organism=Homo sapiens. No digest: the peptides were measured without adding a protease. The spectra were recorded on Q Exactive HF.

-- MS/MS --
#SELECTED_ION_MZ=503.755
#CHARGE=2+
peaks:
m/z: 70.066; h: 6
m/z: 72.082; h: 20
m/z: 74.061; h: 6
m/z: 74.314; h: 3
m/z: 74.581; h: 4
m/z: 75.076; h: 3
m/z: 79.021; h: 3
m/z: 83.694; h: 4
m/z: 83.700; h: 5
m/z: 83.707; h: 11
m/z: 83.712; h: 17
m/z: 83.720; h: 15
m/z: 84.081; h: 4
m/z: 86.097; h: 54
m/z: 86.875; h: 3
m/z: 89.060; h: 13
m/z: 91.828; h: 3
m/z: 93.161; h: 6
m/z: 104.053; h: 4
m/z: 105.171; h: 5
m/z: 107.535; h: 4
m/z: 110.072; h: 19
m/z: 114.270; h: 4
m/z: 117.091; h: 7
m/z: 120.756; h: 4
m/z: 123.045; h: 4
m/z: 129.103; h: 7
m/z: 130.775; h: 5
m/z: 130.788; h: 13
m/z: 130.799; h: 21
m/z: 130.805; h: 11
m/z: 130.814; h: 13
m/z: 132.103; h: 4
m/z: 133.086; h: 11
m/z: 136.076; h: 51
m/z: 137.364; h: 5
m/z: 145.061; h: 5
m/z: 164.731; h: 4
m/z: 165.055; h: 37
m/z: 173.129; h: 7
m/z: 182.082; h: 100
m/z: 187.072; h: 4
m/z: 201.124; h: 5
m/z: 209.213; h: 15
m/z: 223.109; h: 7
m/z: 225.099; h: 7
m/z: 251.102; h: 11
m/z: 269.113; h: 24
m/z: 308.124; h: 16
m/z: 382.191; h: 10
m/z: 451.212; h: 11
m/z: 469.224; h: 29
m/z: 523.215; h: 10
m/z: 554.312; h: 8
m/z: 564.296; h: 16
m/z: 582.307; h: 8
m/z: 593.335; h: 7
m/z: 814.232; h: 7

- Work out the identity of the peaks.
  182.082 (y1); 86.097 (L/I immonium); 136.076 (Y immonium); 469.224 (b4); 269.113 (y2); 72.082 (V immonium); 110.072 (H immonium); 564.296 (b5-H2O); 308.124 (y3-H2O); 451.212 (b4-H2O); 251.102 (y2-H2O); 382.191 (b3); 582.307 (b5); 554.312 (a5); 225.099 (internal-HS); 173.129 (internal-SI-CO); 145.061 (internal-GS); 201.124 (internal-SI); 104.053 (M immonium)

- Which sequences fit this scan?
  1) LMHSIVGSY | confident

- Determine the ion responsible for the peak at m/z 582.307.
  At m/z 582.307 the ion is b5, which denotes the first 5 residues (LMHSI), charge 1+.